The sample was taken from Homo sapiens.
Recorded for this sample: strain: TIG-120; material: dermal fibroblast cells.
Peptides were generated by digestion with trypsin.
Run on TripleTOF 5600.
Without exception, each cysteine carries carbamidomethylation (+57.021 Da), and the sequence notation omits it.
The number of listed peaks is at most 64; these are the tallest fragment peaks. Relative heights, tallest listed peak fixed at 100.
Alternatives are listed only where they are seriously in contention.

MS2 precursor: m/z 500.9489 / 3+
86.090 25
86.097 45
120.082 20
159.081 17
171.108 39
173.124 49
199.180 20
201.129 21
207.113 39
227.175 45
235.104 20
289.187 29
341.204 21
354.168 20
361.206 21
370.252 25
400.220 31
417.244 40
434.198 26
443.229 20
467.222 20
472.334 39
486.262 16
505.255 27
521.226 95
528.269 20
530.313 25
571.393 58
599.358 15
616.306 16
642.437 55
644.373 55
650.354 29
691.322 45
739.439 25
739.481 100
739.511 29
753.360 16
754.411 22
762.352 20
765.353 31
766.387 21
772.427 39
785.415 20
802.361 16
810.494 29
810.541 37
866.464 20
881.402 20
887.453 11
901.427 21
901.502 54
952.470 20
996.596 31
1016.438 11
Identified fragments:
571.393 y5
642.437 y6 +A
739.481 y7 +P
370.252 y7 2+
996.596 y9 +WA
235.104 b2 +AY
434.198 b5 +AAG
691.322 b7 +AW
762.352 b8 +A
207.113 a2
86.097 immonium L/I
ID: AYAAGAWAPAVALLR
Est. probability: 99%
Elemental formula: C71H109N19O17; Calculated mass: 1499.8249 Da; Precursor error: -0.0 ppm; Explained intensity: 28%; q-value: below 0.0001